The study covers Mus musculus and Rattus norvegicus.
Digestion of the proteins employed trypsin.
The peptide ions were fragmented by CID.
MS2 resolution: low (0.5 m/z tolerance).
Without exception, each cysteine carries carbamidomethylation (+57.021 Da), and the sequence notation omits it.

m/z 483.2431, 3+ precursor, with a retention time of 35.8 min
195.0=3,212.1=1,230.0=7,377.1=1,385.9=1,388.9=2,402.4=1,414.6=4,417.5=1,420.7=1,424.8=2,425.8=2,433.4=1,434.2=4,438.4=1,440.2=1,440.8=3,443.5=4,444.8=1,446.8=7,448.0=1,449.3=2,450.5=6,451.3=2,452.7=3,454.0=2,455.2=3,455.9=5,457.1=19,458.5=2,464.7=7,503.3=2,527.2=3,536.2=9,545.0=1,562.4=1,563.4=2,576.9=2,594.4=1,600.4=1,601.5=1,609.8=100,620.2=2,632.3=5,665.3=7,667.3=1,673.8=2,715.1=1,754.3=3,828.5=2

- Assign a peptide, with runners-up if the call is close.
  TQFENPVEEAKR
Reliability: 99%

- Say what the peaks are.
  y5 632.3, y7++ 414.6, y9++ 536.2, y10++ 609.8, y11++ 673.8, b2 230.0, y9-H2O++ 527.2